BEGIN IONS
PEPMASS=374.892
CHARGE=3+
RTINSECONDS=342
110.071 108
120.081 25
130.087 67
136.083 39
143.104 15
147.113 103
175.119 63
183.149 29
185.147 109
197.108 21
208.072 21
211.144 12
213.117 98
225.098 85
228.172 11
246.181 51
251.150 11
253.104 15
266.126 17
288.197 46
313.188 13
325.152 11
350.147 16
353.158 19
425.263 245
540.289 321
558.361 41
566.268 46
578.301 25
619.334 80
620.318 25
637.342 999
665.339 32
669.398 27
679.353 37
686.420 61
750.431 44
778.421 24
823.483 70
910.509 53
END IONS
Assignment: VLSHQAAAVVK
Est. probability: 0.99
Alternatives: nothing close
Modifications: none
Chemical formula: C50H87N15O14
Monoisotopic mass: 1121.6557 Da
Intensity explained: 21%
Precursor neutral mass: 1121.654 Da
Stretches of unproven order: V1-L2
Peak annotations:
110.071	immonium H
130.087	y1-NH3
147.113	y1
228.172	y2-H2O
246.181	y2
558.361	y6
669.398	y7-NH3
686.420	y7
750.431	a8
778.421	b8
823.483	y8
910.509	y9

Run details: The digesting enzyme was trypsin.